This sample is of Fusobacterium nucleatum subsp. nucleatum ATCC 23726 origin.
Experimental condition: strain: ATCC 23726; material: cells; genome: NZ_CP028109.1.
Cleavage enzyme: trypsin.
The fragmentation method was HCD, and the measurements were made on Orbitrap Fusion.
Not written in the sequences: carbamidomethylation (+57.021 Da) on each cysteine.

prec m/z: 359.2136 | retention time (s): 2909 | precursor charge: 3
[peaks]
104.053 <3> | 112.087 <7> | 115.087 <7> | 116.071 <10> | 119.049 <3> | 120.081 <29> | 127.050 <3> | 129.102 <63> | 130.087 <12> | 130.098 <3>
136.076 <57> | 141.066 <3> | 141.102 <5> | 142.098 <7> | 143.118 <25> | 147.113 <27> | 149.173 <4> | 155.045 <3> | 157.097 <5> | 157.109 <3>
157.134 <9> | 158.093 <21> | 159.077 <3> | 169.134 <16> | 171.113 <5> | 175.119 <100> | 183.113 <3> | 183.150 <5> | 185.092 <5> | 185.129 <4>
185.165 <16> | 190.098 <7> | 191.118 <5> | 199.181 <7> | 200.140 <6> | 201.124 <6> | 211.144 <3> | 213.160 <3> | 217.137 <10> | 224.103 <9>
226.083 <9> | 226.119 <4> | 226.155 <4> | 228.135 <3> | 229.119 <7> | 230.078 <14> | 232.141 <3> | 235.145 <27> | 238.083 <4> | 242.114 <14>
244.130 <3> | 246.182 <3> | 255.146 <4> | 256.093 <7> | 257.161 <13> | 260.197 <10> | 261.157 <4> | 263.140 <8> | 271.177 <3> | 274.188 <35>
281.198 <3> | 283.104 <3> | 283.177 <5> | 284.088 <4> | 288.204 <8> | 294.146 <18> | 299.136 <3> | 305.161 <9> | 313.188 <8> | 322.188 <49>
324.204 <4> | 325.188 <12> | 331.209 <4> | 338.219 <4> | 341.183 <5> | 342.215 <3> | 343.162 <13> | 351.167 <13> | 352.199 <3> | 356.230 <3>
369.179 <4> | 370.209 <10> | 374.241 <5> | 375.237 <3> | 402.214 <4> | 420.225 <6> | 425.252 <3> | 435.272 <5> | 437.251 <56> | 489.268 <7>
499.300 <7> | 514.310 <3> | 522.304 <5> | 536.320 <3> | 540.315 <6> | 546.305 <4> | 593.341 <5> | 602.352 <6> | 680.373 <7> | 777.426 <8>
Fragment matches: y1+ +R 175.12; y2+ +V 274.19; y3+ +Y 437.25; y4+ +V 536.32; y5+ +G 593.34; y6+ +S 680.37; y7+ +P 777.43; b2+ +GL 171.11; b6+ 540.32; y1-H2O+ 157.11; y1-NH3+ 158.09; y2-NH3+ 257.16; y3-NH3+ 420.23; b3-H2O+ 281.20; b3-H2O++ 141.10; b6-H2O+ 522.30; a2+ 143.12; int PSG-H2O 224.10; int SGV-H2O 226.12; int PSG 242.11; int SGV 244.13; int KPS 313.19; int PSGV 341.18; int KPSG 370.21; immonium R-NH3 112.09; immonium Y 136.08
Top hit: GLKPSGVYVR 99%
Molecular formula: C49H82N14O13
Calculated mass: 1074.6186 Da
Precursor mass error: +0.4 ppm
Share of listed intensity explained: 41%
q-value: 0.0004
Species: Fusobacterium nucleatum
Observed mass: 1074.619 Da
Residues the ladder does not order: G1-L2